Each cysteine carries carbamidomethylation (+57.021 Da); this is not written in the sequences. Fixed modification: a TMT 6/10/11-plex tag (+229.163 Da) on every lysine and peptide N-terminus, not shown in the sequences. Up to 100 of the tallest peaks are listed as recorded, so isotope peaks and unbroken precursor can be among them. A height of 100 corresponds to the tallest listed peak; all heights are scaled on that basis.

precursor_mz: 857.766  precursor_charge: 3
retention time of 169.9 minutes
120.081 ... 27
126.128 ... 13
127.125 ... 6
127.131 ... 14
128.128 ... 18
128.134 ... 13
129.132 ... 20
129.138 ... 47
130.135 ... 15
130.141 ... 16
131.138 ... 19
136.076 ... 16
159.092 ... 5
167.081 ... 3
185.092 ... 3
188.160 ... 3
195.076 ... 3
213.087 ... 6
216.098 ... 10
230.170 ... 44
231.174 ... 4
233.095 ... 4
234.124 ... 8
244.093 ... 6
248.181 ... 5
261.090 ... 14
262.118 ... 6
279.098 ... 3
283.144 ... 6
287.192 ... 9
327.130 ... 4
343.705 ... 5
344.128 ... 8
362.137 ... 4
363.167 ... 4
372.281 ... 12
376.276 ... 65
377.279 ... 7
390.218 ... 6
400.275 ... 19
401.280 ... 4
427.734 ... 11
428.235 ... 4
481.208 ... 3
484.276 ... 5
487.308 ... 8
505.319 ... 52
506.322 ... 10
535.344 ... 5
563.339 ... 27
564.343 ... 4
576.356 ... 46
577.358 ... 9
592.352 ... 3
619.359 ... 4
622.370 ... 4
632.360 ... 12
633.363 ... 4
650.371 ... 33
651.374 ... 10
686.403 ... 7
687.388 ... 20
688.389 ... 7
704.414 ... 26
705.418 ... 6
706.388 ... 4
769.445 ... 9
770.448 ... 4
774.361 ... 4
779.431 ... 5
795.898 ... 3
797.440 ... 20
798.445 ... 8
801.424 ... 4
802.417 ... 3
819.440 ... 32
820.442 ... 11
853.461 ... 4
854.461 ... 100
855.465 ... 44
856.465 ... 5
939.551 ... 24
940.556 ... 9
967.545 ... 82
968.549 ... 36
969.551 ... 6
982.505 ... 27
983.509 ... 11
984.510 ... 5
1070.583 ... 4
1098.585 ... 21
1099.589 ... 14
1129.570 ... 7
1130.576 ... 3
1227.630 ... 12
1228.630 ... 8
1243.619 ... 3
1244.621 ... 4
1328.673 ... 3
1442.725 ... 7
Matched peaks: y1 = 376.28, y2 = 505.32, y3 = 576.36, y4 = 704.41, y5 = 819.44, y6 = 982.51, y7 = 1129.57, y8 = 1243.62, b1 = 287.19, b2 = 400.28, b3 = 563.34, b4 = 650.37, b5 = 797.44, b6 = 854.46, b7 = 967.55, b8 = 1098.59, b9 = 1227.63, b10 = 1328.67, b11 = 1442.73, y2-H2O = 487.31, y4-H2O = 686.40, y4-NH3 = 687.39, y4-H2O++ = 343.71, y5-H2O = 801.42, y5-NH3 = 802.42, b4-H2O = 632.36, b5-H2O = 779.43, a2 = 372.28, a3 = 535.34, a5 = 769.45, a7 = 939.55, internal-TN = 216.10, internal-ME-CO = 233.10, internal-NF-CO = 234.12, internal-DQ = 244.09, internal-ME = 261.09, internal-NF = 262.12, internal-YD = 279.10, internal-MET-H2O = 344.13, internal-MET = 362.14, internal-TNF = 363.17, imm F = 120.08, imm Y = 136.08, cleaved tag = 230.17, tag reporter = 126.13, tag reporter = 127.13, tag reporter = 127.13, tag reporter = 128.13, tag reporter = 128.13, tag reporter = 129.13, tag reporter = 129.14, tag reporter = 130.14, tag reporter = 130.14, tag reporter = 131.14, cleaved tag iso1 = 231.17, y1 iso1 = 377.28, b2 iso1 = 401.28, y2 iso1 = 506.32, b3 iso1 = 564.34, y3 iso1 = 577.36, b4-H2O iso1 = 633.36, b4 iso1 = 651.37, y4-NH3 iso1 = 688.39, y4 iso1 = 705.42, a5 iso1 = 770.45, b5 iso1 = 798.45, y5 iso1 = 820.44, b6 iso1 = 855.47, b6 iso2 = 856.47, a7 iso1 = 940.56, b7 iso1 = 968.55, b7 iso2 = 969.55, y6 iso1 = 983.51, y6 iso2 = 984.51, b8 iso1 = 1099.59, y7 iso1 = 1130.58, b9 iso1 = 1228.63, y8 iso1 = 1244.62
First choice: GIYSFGLMETNFYDQAEK
P(correct): 0.99
Lower-ranked matches: none found
PTMs: only the fixed ones
Formula: C112[13C]8H177N23[15N]2O35S
Share of listed intensity explained: 93%
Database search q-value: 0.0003
From protein: Tetratricopeptide repeat protein 38 (TTC38, Q5R3I4)
Residues: 184-201
Precursor neutral mass: 2570.276 Da
Order taken from the database: none

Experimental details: Sample from Homo sapiens. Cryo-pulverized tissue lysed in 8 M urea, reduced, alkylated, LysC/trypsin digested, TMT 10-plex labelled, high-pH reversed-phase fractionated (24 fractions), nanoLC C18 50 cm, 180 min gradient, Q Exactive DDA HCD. Sample details: material: lung tissue; clinical group: never-smoker lung adenocarcinoma without EGFR or ALK alteration; extract: tryptic peptides, high-pH reversed-phase fraction, global proteome; fraction: 5. Peptides were produced with trypsin as the protease. Note that the data were acquired on Q Exactive with HCD fragmentation.